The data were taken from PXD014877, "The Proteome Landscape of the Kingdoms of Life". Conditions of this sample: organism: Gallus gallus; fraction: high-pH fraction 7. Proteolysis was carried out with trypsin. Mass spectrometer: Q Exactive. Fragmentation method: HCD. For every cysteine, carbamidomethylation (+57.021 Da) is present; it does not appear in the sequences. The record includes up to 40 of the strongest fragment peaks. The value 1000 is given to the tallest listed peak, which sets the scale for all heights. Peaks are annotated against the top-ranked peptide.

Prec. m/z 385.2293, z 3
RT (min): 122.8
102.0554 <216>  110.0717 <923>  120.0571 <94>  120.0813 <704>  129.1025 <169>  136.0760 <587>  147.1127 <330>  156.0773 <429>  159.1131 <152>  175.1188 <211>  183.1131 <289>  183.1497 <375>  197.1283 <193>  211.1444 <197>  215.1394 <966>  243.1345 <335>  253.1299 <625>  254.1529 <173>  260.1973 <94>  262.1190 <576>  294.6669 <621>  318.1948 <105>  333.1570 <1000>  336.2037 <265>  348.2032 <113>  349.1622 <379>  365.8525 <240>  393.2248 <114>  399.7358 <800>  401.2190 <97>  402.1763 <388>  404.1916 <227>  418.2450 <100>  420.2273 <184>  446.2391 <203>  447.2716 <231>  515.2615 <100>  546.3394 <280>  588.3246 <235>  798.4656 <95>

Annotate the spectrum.
m/z 102.0554: imm E
m/z 110.0717: imm H
m/z 156.0773: y1+
m/z 215.1394: a2+
m/z 243.1345: b2+
m/z 253.1299: y2+
m/z 294.6669: y5++
m/z 336.2037: int HVV
m/z 348.2032: int PIH
m/z 399.7358: y7++
m/z 447.2716: int PIHV
m/z 546.3394: int PIHVV
m/z 588.3246: y5+
m/z 798.4656: y7+

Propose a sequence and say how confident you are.
IEIPIHVVPH (99%)

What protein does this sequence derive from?
Lys-63-specific deubiquitinase (brcc3, A0A8M3B525, Danio rerio), residues 184 to 193; the same sequence is also encoded elsewhere (other genes: 3).

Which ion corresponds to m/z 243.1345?
m/z 243.1345, ion b2+, the first 2 residues (IE), charge 1+.